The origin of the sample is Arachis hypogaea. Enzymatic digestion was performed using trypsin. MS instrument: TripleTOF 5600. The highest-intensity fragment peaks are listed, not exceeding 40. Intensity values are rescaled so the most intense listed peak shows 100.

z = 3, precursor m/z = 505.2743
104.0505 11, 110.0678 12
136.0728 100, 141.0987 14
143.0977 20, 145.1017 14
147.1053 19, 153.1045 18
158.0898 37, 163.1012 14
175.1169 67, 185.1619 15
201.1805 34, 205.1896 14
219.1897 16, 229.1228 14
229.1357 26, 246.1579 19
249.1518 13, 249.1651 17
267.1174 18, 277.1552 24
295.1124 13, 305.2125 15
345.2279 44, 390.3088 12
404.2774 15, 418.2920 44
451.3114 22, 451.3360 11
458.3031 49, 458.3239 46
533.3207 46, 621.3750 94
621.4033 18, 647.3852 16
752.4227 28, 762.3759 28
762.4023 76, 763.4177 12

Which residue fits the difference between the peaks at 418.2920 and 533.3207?
Observed difference: 115.0287. Matching residue: aspartate (D). Residue mass: 115.0269.

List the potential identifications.
(itraq8)-LDNDMYLVAR - firm

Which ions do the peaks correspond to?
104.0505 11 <imm(M)>, 110.0678 12 <n/a>
136.0728 100 <imm(Y)>, 141.0987 14 <n/a>
143.0977 20 <n/a>, 145.1017 14 <n/a>
147.1053 19 <n/a>, 153.1045 18 <n/a>
158.0898 37 <y1-NH3>, 163.1012 14 <n/a>
175.1169 67 <y1>, 185.1619 15 <n/a>
201.1805 34 <n/a>, 205.1896 14 <n/a>
219.1897 16 <n/a>, 229.1228 14 <n/a>
229.1357 26 <n/a>, 246.1579 19 <y2>
249.1518 13 <n/a>, 249.1651 17 <n/a>
267.1174 18 <int(MY-CO)>, 277.1552 24 <int(YL)>
295.1124 13 <int(MY)>, 305.2125 15 <intact tag>
345.2279 44 <y3>, 390.3088 12 <a1>
404.2774 15 <n/a>, 418.2920 44 <b1>
451.3114 22 <n/a>, 451.3360 11 <n/a>
458.3031 49 <y4>, 458.3239 46 <n/a>
533.3207 46 <b2>, 621.3750 94 <y5>
621.4033 18 <n/a>, 647.3852 16 <n/a>
752.4227 28 <y6>, 762.3759 28 <n/a>
762.4023 76 <b4>, 763.4177 12 <n/a>

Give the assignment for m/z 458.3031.
The ion observed at m/z 458.3031 is y4. It represents the last 4 residues (LVAR), charge 1+.

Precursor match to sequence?
The error is +6.4 ppm, given a calculated m/z of 505.2710.

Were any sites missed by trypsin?
The peptide contains none.

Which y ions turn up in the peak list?
y1, y2, y3, y4, y5 and y6.